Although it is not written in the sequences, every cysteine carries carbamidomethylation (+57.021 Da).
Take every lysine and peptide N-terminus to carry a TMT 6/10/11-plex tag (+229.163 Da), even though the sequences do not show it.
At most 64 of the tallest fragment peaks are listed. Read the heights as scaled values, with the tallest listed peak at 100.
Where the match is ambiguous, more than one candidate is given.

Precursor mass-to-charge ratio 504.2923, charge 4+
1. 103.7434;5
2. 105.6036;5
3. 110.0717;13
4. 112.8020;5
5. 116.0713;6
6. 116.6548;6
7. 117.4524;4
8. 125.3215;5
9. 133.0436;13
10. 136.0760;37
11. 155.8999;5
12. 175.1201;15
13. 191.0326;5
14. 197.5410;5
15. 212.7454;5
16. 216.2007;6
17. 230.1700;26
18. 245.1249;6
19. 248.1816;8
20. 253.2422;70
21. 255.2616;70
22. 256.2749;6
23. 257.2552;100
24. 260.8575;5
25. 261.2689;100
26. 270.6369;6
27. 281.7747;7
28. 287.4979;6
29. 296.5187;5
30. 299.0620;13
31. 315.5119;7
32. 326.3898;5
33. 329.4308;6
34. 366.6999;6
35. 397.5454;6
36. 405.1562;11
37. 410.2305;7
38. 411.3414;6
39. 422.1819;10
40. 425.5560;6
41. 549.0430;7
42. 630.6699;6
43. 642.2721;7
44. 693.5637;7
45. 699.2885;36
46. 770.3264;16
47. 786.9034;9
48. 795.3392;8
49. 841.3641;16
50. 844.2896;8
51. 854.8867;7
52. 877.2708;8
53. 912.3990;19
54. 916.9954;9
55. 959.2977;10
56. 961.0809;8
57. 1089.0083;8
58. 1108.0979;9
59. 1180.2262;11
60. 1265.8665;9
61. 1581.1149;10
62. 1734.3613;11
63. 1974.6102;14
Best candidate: KKGTAAAGGYCSR
Posterior probability: 99%
Modified residues: only the fixed ones | Formula: C78[13C]12H151N22[15N]3O24S | Precursor mass error: +0.1 ppm | Backbone bonds with an ion: 7 of 12 | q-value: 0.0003 | Residues whose order the peaks leave open: K1-T4, G9-Y10, C11-S12
Annotated peaks: Y immonium 136.0760 | y6 699.2885 | intact tag 230.1700 | y9 912.3990 | y8 841.3641 | y7 770.3264 | y1 175.1201 | C(cam) immonium 133.0436 | y3-NH3 405.1562 | y3 422.1819 | y5 642.2721 | y2-NH3 245.1249

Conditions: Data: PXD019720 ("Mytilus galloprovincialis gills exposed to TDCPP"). The sample derives from Mytilus galloprovincialis. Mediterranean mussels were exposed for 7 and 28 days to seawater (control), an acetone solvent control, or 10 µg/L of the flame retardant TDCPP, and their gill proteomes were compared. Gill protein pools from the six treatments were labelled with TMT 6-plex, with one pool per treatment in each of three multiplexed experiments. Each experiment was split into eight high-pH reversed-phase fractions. Conditions of this sample: run type: fraction series; material: gills; mixed conditions: control, solvent control (acetone) and TDCPP 10 µg/L at 7 and 28 days; extract: high pH reversed-phase peptide fraction; fraction: fraction 8. The digest was prepared with trypsin. Instrument of acquisition: LTQ Orbitrap Elite.